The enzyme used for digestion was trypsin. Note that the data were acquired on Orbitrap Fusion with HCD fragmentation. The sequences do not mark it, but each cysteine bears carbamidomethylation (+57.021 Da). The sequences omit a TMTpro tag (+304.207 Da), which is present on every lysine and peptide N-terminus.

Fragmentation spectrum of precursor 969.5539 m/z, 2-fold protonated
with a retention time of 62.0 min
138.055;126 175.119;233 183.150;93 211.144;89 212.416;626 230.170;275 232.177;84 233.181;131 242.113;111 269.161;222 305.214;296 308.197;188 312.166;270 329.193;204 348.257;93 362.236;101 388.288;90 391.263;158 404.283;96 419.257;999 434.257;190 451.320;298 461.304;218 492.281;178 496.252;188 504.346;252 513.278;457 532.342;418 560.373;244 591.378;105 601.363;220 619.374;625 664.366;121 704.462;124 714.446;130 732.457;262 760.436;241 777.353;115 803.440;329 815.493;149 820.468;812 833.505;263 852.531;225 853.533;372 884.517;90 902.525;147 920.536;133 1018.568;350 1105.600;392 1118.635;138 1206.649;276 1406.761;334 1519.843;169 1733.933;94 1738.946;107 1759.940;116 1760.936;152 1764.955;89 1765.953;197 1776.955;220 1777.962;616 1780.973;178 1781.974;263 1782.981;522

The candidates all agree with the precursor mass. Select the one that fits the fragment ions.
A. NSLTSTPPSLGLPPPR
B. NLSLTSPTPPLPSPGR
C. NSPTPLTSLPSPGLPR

Candidate B: NLSLTSPTPPLPSPGR.

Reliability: 99%
Assignments:
m/z 419.257: b1
m/z 820.468: y8
m/z 619.374: b3
m/z 513.278: y5
m/z 532.342: b2
m/z 1105.600: y11
m/z 1018.568: y10
m/z 1406.761: y14
m/z 803.440: y8-NH3
m/z 305.214: tag ion
m/z 1206.649: y12
m/z 312.166: y3-NH3
m/z 833.505: b5
m/z 732.457: b4
m/z 504.346: a2
m/z 175.119: y1
m/z 601.363: b3-H2O
m/z 329.193: y3
m/z 308.197: internal PPL
m/z 496.252: y5-NH3
m/z 492.281: internal PPLPS
m/z 1519.843: y15
m/z 391.263: a1
m/z 815.493: b5-H2O
m/z 902.525: b6-H2O
m/z 1118.635: b8
m/z 920.536: b6
m/z 714.446: b4-H2O
m/z 704.462: a4
m/z 242.113: internal SPG
m/z 591.378: a3
m/z 183.150: internal PL-CO
m/z 211.144: internal PL